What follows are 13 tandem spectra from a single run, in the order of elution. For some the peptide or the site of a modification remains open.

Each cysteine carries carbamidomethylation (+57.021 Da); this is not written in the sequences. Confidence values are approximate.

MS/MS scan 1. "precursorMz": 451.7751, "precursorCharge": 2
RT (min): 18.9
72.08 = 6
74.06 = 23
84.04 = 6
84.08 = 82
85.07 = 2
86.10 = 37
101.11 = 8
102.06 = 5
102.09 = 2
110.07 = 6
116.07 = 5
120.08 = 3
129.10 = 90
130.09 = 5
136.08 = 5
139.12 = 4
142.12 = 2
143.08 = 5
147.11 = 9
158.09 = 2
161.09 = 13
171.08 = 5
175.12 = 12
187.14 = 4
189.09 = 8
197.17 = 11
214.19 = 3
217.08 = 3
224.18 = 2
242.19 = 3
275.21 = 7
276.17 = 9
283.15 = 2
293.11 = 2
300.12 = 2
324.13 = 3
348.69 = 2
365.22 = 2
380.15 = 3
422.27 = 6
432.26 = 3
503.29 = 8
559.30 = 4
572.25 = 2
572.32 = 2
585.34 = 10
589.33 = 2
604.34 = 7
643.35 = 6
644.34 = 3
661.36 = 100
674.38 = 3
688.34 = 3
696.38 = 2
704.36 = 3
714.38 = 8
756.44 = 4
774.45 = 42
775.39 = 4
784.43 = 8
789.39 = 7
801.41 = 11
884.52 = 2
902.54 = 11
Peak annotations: {"imm. E-H2O": 84.04, "imm. K-NH3": 84.08, "imm. L/I": 86.10, "a1": 101.11, "imm. E": 102.06, "y1-H2O": 129.10, "y1-NH3": 130.09, "y1": 147.11, "a2": 214.19, "b2-H2O": 224.18, "b2": 242.19, "y3": 432.26, "y4": 503.29, "y6-H2O": 643.35, "y6": 661.36, "b7": 756.44, "y7": 774.45, "precursor": 902.54}
Putative peptide: KISAAREK - 75%; else none of these - 25%
Likely also present: TSEYFKK, charge 2, m/z 451.74; its peaks: b2 189.09, y2 275.21, y3 422.27, y4 585.34, y5 714.38, y6 801.41

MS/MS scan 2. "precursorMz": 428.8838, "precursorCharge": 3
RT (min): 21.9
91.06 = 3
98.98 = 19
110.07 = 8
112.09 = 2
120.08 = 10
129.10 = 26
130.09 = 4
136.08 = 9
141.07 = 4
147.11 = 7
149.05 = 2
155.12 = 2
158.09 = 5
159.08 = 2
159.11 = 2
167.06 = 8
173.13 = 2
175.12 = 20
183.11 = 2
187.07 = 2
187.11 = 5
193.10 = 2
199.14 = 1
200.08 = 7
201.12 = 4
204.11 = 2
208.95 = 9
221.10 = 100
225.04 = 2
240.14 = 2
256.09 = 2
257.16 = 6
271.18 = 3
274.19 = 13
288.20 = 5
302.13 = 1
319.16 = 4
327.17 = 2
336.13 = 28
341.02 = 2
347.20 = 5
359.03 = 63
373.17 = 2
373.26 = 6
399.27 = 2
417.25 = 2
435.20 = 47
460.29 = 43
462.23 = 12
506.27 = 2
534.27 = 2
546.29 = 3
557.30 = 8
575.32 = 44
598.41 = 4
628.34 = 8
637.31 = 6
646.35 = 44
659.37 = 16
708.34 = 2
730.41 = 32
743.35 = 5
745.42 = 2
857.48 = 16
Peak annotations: no ion series assigned
Putative peptide: unidentified

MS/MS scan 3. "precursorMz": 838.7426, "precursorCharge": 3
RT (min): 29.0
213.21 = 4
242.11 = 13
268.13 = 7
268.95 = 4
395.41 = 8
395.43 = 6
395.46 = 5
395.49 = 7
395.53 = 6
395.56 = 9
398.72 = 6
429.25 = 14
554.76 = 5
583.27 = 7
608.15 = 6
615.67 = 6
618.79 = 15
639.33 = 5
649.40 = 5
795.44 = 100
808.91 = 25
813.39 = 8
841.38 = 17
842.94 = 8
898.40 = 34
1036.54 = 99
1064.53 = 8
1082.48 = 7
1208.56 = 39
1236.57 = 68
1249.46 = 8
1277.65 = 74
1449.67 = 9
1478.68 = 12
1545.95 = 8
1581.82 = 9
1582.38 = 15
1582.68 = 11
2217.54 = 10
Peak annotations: no ion series assigned
Putative peptide: unassigned

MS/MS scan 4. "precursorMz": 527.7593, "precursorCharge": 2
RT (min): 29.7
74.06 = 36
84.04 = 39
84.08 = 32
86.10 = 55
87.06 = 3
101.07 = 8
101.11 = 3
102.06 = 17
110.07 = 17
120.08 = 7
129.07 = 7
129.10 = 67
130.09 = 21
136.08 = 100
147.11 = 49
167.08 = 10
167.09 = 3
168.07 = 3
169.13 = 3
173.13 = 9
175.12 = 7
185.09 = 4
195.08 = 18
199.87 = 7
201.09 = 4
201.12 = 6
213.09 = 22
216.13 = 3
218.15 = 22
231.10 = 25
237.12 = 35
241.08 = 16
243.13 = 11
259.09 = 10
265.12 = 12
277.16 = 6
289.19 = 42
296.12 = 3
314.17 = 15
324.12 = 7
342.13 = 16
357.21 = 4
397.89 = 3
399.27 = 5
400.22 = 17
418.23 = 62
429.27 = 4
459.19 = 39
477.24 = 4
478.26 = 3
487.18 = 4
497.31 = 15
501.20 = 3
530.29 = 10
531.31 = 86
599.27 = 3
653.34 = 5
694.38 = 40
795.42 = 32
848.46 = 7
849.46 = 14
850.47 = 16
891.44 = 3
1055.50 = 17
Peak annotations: no ion series assigned
Putative peptide: unknown
Part of the spectrum fits: EETYIEAAK, charge 2, m/z 527.26; its peaks: y1 147.11, y2 218.15, b2 259.09, y3 289.19, y4 418.23, y5 531.31, y6 694.38, y7 795.42

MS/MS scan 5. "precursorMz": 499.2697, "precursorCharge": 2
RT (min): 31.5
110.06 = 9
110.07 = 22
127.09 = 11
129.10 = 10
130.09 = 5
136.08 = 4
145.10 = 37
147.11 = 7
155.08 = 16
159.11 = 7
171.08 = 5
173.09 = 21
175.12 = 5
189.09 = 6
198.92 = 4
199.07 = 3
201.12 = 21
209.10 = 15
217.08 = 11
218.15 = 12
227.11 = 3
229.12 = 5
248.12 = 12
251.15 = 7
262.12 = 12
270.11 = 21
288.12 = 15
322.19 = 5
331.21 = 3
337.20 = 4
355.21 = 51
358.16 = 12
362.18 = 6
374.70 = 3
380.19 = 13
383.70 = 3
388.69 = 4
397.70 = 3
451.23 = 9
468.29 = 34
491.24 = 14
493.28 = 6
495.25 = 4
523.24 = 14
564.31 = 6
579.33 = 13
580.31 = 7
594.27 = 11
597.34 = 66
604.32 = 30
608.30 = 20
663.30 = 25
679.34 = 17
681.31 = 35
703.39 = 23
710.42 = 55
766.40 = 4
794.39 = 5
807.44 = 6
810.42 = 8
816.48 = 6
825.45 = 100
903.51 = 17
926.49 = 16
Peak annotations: {"imm. H": 110.07, "y1-H2O": 129.10, "y1-NH3": 130.09, "y1": 147.11, "y2-NH3": 201.12, "y2": 218.15, "y3-H2O": 337.20, "y3": 355.21, "y4": 468.29}
Putative peptide: VQCAALHAK - 45%; else none of these - 55%

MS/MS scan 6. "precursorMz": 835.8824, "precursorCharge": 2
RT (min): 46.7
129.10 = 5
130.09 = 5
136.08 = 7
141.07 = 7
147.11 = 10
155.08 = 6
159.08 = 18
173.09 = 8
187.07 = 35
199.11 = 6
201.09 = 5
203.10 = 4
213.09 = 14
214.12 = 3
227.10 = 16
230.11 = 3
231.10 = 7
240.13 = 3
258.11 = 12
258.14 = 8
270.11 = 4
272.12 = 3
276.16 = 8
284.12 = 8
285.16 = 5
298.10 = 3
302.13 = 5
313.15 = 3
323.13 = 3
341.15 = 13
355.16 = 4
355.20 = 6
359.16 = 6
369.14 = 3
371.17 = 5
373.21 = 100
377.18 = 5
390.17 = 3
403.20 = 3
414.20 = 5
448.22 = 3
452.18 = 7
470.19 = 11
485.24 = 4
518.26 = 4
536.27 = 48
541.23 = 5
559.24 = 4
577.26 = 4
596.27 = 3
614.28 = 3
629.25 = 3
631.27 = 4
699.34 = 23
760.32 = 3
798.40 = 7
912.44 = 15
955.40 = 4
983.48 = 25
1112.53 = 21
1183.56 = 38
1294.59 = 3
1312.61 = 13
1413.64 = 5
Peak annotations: no ion series assigned
Putative peptide: no confident match

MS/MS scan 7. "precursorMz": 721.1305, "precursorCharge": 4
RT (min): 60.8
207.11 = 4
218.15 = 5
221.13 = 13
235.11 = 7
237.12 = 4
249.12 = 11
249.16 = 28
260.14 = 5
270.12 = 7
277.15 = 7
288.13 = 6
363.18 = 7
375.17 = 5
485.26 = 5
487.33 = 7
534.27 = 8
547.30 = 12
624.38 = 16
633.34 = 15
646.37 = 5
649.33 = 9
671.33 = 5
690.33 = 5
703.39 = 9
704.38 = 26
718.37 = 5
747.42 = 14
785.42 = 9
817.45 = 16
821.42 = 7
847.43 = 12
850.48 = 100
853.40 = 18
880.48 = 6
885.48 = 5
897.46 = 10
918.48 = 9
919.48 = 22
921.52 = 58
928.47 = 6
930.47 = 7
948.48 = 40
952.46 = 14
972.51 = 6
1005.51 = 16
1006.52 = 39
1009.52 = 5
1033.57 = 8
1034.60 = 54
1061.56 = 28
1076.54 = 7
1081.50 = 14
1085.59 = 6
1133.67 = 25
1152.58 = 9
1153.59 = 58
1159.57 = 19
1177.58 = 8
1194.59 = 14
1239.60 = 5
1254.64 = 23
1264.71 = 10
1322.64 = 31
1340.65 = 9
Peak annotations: {"y2": 218.15, "a2": 249.16, "b2": 277.15, "y5": 487.33, "int(PEHGL)": 534.27, "y6": 624.38, "int(PEHGLV)": 633.34, "b13-H2O++": 718.37, "b7": 847.43, "y8": 850.48, "y9": 921.52, "b8-H2O": 930.47, "b8": 948.48, "a9": 1033.57, "y10": 1034.60, "b9": 1061.56, "y11": 1133.67, "y12": 1264.71}
Putative peptide: IYTTRPDTLYGATYMVLAPEHGLVAK selected as M+1 - 90%
Molecular formula: C132H206N32O38S
Monoisotopic mass: 2879.4892 Da

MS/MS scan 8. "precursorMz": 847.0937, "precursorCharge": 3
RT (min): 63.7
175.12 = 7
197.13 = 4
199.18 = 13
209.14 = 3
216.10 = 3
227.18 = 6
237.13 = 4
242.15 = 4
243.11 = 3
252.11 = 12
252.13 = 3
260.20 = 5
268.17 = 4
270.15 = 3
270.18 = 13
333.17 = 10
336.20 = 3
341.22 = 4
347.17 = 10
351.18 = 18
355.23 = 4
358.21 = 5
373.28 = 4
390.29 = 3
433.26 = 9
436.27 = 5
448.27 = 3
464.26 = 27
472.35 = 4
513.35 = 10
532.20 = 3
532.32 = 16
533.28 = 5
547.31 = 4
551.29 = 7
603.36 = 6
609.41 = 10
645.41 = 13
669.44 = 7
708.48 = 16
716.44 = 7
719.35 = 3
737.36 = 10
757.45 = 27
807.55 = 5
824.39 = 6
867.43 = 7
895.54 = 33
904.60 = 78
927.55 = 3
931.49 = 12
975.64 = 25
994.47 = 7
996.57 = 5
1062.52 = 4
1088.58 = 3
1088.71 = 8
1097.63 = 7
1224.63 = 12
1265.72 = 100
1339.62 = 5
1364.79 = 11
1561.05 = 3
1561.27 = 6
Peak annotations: no ion series assigned
Putative peptide: no peptide assigned

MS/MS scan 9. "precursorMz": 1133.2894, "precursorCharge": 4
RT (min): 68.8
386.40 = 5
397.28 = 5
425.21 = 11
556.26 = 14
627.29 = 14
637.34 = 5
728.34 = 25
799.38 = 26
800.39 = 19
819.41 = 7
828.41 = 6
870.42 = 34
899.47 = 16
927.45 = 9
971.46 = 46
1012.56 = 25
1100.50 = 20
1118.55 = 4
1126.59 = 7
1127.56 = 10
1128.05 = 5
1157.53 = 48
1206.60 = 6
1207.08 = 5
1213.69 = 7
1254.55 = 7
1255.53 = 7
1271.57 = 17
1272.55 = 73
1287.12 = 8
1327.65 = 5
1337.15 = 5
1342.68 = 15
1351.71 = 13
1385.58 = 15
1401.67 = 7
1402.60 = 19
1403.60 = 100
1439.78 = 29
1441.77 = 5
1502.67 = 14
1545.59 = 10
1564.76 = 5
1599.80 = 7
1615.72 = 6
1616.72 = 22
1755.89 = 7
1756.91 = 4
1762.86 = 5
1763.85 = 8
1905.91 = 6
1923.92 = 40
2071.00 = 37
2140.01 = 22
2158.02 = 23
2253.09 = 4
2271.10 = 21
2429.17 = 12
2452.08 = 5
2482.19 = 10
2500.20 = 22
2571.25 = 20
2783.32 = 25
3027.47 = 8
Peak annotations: no ion series assigned
Putative peptide: not identified

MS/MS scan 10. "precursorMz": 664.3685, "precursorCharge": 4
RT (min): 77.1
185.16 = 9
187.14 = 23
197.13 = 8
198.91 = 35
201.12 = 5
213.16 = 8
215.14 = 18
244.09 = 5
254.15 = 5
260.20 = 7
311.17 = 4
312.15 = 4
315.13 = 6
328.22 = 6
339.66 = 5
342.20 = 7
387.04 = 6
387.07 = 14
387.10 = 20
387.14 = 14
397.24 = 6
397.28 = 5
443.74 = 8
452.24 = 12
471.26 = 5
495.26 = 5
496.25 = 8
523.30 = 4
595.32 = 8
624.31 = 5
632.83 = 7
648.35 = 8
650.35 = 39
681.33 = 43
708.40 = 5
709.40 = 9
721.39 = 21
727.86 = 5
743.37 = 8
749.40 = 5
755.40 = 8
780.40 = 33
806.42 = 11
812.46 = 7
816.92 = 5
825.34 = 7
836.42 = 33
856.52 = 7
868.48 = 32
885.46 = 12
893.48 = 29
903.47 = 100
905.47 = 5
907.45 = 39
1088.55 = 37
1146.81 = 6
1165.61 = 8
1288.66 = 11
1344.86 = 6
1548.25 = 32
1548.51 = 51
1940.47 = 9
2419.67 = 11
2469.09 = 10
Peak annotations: no ion series assigned
Putative peptide: unassigned
Part of the spectrum fits: VPVGAGNIVDKDGFDFLADAGADFIK, charge 4, m/z 663.59; its peaks: b2 197.13, y2 260.20, b7 595.32, y6 650.35, b8 708.40, y7 721.39, y8 836.42, y9 907.45

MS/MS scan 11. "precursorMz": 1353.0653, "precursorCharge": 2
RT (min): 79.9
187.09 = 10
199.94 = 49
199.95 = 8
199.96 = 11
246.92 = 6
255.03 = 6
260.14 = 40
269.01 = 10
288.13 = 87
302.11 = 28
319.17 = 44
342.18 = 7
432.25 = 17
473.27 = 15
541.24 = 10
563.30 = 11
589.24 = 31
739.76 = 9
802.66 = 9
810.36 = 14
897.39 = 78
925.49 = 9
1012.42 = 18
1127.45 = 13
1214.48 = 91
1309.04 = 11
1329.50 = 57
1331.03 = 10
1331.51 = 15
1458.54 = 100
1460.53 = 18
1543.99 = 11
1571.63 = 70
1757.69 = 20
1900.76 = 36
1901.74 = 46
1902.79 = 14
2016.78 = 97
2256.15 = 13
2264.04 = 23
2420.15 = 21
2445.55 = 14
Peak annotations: no ion series assigned
Putative peptide: unknown

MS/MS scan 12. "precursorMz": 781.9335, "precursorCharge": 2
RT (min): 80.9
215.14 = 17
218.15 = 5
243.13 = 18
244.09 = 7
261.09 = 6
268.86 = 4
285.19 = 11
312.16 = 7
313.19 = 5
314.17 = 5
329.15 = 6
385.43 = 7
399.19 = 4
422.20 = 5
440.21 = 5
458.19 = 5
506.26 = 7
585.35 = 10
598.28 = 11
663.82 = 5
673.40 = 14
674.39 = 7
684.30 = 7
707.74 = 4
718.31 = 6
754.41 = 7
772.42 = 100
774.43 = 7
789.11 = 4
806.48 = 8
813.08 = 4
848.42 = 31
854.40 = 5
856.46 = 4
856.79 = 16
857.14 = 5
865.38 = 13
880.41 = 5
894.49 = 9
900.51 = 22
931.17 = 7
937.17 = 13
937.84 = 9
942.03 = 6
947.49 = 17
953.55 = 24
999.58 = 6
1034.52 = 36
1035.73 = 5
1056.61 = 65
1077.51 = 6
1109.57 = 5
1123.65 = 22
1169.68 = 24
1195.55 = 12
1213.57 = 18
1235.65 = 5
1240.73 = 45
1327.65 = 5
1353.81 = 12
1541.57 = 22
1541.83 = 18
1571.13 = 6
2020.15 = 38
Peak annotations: {"b2": 244.09, "b4-H2O": 422.20, "b4": 440.21, "y8": 806.48, "y9": 953.55, "y11": 1123.65}
Putative peptide: ENPVGIFAGFALLSK - 70%; else none of these - 30%

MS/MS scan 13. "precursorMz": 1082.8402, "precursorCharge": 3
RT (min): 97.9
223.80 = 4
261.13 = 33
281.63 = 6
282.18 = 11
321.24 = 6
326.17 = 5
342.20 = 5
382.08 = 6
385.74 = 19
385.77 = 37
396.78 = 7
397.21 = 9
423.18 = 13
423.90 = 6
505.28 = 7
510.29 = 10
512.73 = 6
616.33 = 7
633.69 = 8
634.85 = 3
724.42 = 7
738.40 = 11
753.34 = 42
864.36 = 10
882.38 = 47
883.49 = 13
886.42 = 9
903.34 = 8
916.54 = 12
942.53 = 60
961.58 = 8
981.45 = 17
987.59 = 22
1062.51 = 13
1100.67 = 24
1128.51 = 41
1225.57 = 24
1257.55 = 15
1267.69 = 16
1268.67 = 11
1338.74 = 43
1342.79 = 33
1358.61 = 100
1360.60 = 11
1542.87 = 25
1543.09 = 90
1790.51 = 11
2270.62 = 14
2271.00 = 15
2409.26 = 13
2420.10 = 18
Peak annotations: no ion series assigned
Putative peptide: unassigned

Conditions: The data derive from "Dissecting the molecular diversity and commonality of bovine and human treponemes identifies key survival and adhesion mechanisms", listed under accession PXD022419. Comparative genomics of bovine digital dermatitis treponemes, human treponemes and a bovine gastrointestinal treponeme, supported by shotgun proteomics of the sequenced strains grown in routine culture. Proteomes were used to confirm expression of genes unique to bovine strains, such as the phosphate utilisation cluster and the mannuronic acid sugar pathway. Recorded for this sample: organism: Treponema phagedenis; material: cell pellet. Protease: trypsin. The mass spectrometer used for acquisition was Q Exactive.